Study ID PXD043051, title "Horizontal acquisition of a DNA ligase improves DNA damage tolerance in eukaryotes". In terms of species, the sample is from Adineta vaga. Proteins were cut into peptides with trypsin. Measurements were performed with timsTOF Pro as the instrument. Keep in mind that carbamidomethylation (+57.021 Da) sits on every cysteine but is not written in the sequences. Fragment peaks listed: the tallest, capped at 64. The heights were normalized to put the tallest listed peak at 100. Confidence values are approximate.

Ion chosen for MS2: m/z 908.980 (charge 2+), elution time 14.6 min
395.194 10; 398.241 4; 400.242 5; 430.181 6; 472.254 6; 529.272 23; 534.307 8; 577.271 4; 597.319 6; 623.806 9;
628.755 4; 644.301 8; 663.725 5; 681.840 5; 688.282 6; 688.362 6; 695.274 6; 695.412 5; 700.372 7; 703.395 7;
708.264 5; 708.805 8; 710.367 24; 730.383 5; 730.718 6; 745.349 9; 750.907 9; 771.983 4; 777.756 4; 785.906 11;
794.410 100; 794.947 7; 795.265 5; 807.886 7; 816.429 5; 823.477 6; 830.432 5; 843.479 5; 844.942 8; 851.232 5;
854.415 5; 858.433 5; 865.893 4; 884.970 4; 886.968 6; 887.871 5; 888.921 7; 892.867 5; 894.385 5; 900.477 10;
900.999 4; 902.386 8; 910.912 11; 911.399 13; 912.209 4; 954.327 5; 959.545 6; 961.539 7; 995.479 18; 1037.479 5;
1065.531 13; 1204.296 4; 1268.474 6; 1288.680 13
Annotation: 472.254 = y4; 529.272 = y5 +G; 644.301 = y6 +N(deam); 745.349 = y7 +T; 858.433 = y8 +I; 597.319 = y11²⁺ +VVH; 710.367 = y13²⁺ +PE; 794.410 = y15²⁺ +PA; 398.241 = b4; 1288.680 = b12; 785.906 = y15-NH3²⁺; 900.477 = p-NH3²⁺; 395.194 = internal PAPE
Best match: TKPAPEVVHITN(deam)GHSTK
Reliability: 99%
Runners-up: nothing close
Chemical formula: C79H129N23O26
Monoisotopic mass: 1815.9479 Da
Bonds covered: 8 of 16
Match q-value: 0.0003